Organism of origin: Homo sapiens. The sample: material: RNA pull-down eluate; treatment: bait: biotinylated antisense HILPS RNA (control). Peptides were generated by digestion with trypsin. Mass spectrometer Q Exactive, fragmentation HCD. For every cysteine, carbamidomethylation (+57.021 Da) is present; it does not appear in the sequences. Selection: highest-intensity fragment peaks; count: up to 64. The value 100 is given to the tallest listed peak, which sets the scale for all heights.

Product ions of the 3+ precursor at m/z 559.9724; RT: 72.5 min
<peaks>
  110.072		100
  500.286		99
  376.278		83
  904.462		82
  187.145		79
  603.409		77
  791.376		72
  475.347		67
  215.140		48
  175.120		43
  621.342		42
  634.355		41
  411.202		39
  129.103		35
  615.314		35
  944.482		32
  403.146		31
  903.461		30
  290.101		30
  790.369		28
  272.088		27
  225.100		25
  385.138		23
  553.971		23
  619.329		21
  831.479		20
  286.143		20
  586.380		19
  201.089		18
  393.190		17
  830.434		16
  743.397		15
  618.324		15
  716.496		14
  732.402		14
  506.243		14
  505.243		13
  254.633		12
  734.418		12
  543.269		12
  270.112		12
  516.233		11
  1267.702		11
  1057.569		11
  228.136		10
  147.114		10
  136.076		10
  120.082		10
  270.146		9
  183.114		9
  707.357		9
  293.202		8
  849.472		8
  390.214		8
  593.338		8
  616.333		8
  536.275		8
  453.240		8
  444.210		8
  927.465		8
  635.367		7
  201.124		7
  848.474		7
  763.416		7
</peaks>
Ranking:
  HSSVPLLNSKDPIDR (almost certain, 99%)
Modifications: none | Molecular formula: C72H120N22O24 | Precursor error: +6.4 ppm | Backbone bonds with an ion: 10 of 14 | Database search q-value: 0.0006 | Residues the ladder does not order: H1-S2, S3-V4, P12-D14
Assigned peaks:
| m/z | ion |
|---|---|
| 110.072 | imm. H |
| 500.286 | y4 |
| 175.120 | y1 |
| 621.342 | b6 |
| 634.355 | y11++ |
| 411.202 | b4 |
| 615.314 | y5 |
| 944.482 | y8 |
| 225.100 | b2 |
| 553.971 | precursor-H2O+++ |
| 393.190 | b4-H2O |
| 830.434 | y7 |
| 743.397 | y6 |
| 254.633 | b5++ |
| 734.418 | b7 |
| 1267.702 | y11 |
| 1057.569 | y9 |
| 927.465 | y8-NH3 |
| 848.474 | b8 |